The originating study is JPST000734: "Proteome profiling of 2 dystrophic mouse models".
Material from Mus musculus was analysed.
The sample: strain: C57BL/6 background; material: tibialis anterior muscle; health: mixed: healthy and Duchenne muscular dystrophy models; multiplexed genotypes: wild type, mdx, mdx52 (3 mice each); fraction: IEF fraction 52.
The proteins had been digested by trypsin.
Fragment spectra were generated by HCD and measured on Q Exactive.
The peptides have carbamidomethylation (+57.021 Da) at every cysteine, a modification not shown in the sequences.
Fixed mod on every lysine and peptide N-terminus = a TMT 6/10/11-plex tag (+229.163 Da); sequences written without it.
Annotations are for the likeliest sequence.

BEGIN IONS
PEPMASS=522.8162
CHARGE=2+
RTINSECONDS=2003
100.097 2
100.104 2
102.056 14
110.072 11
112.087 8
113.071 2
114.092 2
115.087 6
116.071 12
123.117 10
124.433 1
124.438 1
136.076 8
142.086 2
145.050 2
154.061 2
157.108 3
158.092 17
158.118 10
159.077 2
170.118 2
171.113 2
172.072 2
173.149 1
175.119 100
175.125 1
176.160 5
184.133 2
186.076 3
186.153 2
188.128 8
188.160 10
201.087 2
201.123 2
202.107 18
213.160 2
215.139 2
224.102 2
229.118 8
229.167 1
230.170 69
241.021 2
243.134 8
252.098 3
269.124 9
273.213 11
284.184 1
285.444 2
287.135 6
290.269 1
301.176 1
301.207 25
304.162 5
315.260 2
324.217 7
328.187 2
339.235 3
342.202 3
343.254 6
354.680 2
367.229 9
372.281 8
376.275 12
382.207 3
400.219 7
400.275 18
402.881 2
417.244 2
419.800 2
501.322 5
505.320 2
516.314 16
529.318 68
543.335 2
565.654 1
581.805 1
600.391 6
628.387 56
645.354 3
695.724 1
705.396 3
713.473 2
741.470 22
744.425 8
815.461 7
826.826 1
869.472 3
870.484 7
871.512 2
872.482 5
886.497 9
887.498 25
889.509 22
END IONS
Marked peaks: 102.056 is Imm-E, 112.087 is Imm-R-NH3, 157.108 is y1-H2O, 158.092 is y1-NH3, 175.119 is y1, 201.123 is int(VE-CO), 213.160 is int(VL), 215.139 is int(LE-CO), 229.118 is int(VE), 230.170 is cleaved tag, 243.134 is int(LE), 273.213 is a1, 287.135 is y2-NH3, 301.207 is b1, 304.162 is y2, 328.187 is int(VEV), 342.202 is int(EVL), 372.281 is a2, 400.219 is y3-NH3, 400.275 is b2, 417.244 is y3, 501.322 is a3, 516.314 is y4, 529.318 is b3, 600.391 is a4, 628.387 is b4, 645.354 is y5, 713.473 is a5, 741.470 is b5, 744.425 is y6
Match: AVEVLER
Match probability: 99%
Modifications: only the fixed ones | Theoretical neutral mass: 1043.6178 Da | Mass error: +0.0 ppm | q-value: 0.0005 | Species: Mus musculus